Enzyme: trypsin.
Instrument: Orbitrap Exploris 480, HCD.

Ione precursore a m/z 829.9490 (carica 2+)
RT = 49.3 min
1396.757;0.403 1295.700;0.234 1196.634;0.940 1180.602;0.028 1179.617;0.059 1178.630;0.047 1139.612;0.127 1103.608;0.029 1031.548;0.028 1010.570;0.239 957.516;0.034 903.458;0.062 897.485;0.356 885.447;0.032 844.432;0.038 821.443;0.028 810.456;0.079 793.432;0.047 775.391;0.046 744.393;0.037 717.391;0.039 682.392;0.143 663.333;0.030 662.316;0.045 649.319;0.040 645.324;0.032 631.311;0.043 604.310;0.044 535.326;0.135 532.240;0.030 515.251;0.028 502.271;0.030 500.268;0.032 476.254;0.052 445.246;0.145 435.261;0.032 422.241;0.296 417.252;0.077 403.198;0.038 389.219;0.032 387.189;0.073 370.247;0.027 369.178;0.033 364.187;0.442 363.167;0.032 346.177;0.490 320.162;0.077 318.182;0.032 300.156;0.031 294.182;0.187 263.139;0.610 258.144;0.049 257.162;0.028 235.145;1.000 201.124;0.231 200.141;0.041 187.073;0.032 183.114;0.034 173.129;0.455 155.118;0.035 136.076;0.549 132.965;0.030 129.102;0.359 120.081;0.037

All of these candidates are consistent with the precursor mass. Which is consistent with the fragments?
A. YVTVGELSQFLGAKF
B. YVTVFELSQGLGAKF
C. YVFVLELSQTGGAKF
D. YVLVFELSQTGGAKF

Candidate A: YVTVGELSQFLGAKF. Compare the matched b and y ions: 14 for A, 8 for B, 5 for C and 5 for D.

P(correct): 99%
What each peak is:
120.081,imm(F)
136.076,imm(Y)
173.129,internal-VT-28
183.114,internal-VT-18
187.073,internal-GE
200.141,internal-AK
201.124,internal-VT
235.145,a2
257.162,internal-GAK
258.144,internal-TVG
263.139,b2
294.182,y2
300.156,internal-GEL
318.182,internal-FLG
346.177,b3-18
363.167,internal-SQF
364.187,b3
370.247,internal-LGAK
387.189,internal-TVGE
389.219,internal-QFL
422.241,y4
445.246,b4-18
476.254,internal-LSQF
502.271,b5-18
535.326,y5
631.311,b6-18
649.319,b6
682.392,y6
744.393,b7-18
793.432,y7-17
810.456,y7
897.485,y8
1010.570,y9
1139.612,y10
1178.630,y11-18
1179.617,y11-17
1196.634,y11
1295.700,y12
1396.757,y13